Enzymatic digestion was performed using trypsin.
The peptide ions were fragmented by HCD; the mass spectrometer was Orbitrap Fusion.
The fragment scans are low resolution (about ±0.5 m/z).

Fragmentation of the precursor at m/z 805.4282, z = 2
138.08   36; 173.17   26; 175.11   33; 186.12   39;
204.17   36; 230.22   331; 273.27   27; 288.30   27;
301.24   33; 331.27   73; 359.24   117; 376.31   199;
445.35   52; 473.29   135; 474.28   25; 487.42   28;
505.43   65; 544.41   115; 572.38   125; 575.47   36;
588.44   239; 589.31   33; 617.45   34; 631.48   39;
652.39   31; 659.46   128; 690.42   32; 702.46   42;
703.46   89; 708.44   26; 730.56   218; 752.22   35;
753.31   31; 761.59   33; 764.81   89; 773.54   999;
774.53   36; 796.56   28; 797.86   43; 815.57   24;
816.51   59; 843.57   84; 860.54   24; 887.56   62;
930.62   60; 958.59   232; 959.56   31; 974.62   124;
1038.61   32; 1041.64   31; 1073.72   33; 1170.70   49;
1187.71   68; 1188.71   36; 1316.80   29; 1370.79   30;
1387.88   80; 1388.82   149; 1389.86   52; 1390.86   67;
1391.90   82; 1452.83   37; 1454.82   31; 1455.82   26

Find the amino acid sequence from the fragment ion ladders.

Precursor m/z = 805.4282, charge = 2+, neutral mass = 1608.842 Da.

The y series is read from the C-terminus and starts from water plus a proton (19.018):
y1 376.31: +357.29 = K(+229.16)
y2 505.43: +129.12 = E
y3 652.39: +146.96 = tentatively F, or M(+15.99)
y? 1038.61: +386.22 = a gap that this step does not resolve
Step from the last y ion to MH+: 571.24 = possibly R + W, after taking off the terminal +229.16 (order not shown)

b series, reading in from the N-terminus, initial value a proton (1.007):
b1 359.24: +358.23 = E with the terminal +229.16
b2 473.29: +114.05 = N
b3 572.38: +99.09 = V
b4 659.46: +87.08 = S
b5 730.56: +71.10 = A
b6 843.57: +113.01 = L/I
b7 958.59: +115.02 = D
Beyond the last b ion, up to the whole peptide (MH+, less water): 633.25 = a gap that this step does not resolve

The steps fix (tmt)-ENVSALD[146.96 Da]EK(tmt), where a mass stands for residues that they leave open. L stands for leucine or isoleucine, which have the same mass.

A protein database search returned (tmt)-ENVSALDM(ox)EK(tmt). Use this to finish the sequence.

- M(ox): calculated 147.035, observed 146.96
Peptide mass: 1608.843 Da (calculated).

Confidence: 99%
Peak identities: a1 at 331.27, b1 at 359.24, y1 at 376.31, a2 at 445.35, b2 at 473.29, b2 M+1 at 474.28, y2-18 at 487.42, y2 at 505.43, a3 at 544.41, b3 at 572.38, a4 at 631.48, y3 at 652.39, b4 at 659.46, a5 at 702.46, b5 at 730.56, prec-18^2 at 796.56, a6 at 815.57, b6 at 843.57, a7 at 930.62, b7 at 958.59, b7 M+1 at 959.56, y7 at 1038.61